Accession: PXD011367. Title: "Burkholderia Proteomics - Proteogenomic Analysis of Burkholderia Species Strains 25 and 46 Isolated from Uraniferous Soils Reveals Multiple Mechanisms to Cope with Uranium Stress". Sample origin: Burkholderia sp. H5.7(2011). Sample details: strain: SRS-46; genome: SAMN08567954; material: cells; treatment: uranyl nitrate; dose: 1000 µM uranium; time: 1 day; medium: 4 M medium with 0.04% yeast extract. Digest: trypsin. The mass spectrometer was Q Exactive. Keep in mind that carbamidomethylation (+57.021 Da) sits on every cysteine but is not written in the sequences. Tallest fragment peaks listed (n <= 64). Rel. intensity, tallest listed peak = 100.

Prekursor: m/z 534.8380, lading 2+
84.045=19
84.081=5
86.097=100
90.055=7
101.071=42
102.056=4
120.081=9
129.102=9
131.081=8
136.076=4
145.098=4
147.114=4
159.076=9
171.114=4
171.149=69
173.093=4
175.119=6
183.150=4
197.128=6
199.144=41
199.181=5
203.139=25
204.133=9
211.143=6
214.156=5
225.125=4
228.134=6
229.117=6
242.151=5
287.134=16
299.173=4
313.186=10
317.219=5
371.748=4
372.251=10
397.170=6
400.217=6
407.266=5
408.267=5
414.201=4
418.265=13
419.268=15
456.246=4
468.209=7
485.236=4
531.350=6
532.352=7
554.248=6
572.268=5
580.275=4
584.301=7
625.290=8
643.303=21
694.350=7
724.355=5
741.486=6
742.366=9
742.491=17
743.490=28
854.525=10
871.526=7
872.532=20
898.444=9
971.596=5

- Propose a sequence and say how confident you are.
  VVEPLITLGK
Estimated confidence: 99%

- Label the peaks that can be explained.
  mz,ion
84.05,imm E-H2O
84.08,imm K-NH3
86.10,imm L/I
102.06,imm E
129.10,y1-H2O
147.11,y1
171.15,a2
199.14,b2
204.13,y2
317.22,y3
418.27,y4
531.35,y5
741.49,y7

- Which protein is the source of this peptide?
  Large ribosomal subunit protein bL17 (rplQ, A0AAQ2BPJ2, Burkholderia cepacia), residues 47 to 56 (other genes whose proteins hold it: 1).

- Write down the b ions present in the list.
  b2.

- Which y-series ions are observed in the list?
  y1, y2, y3, y4, y5 and y7.